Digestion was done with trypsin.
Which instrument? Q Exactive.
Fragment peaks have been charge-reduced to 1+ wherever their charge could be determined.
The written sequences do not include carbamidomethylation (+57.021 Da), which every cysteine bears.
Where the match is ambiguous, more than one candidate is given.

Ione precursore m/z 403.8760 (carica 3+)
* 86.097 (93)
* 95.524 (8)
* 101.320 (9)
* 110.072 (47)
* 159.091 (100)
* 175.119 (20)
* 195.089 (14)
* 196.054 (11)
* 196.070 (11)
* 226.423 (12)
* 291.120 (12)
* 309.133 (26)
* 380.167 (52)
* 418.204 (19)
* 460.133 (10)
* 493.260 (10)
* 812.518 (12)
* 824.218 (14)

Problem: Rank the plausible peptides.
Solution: HGNALWLNER (confidence 99%)

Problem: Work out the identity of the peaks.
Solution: 175.12 is y(1), 418.20 is y(3), 195.09 is b(2), 309.13 is b(3), 380.17 is b(4), 493.26 is b(5), 291.12 is b(3)-18, 86.10 is immonium L/I, 110.07 is immonium H, 159.09 is immonium W

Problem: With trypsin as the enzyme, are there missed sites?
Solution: No.

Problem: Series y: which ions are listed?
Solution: y1 and y3.

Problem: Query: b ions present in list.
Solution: b2, b3, b4 and b5.